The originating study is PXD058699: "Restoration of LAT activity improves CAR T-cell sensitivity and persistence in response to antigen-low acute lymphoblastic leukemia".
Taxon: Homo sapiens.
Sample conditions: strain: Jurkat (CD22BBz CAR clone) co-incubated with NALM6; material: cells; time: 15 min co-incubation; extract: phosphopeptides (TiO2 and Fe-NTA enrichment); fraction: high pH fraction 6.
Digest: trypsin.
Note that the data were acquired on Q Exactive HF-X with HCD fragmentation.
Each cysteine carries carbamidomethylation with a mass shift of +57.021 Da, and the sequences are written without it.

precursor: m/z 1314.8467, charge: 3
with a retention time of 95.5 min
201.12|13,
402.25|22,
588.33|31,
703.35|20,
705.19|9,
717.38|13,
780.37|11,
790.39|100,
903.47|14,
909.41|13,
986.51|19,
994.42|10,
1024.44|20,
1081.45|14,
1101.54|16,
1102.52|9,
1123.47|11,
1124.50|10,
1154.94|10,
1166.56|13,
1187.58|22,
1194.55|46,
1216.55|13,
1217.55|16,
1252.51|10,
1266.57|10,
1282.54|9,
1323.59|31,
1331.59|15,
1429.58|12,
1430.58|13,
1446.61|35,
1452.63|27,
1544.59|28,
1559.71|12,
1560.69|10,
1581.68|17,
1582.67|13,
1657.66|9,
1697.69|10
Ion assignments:
  790.39 y_6
  1194.55 b_11
  1446.61 y_12-H3PO4
  1323.59 b_12
  588.33 y_4
  1544.59 y_12
  1452.63 b_13
  402.25 y_3
  703.35 y_5
  1024.44 b_9
  986.51 y_8-H3PO4
  1581.68 b_14
  1101.54 y_9-H3PO4
  1331.59 y_11-H3PO4
  1081.45 b_10
  903.47 y_7
  201.12 b_2
  1430.58 y_11 isotope
  909.41 b_8
  1559.71 y_13-H3PO4
  1429.58 y_11
  780.37 b_7
  1657.66 y_13
ID: TVAQQHDEDGIEEEDDDDDEIDDDDT[+79.9663]ISDWNLR
Confidence in the match: 0.98
Elemental formula: C155H229N42O77P; Theoretical neutral mass: 3941.5032 Da; Matched intensity: 73%; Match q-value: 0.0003; Protein match: Transportin-1 (TNPO1, Q92973); Protein's organism: Homo sapiens; Neutral mass: 3941.518 Da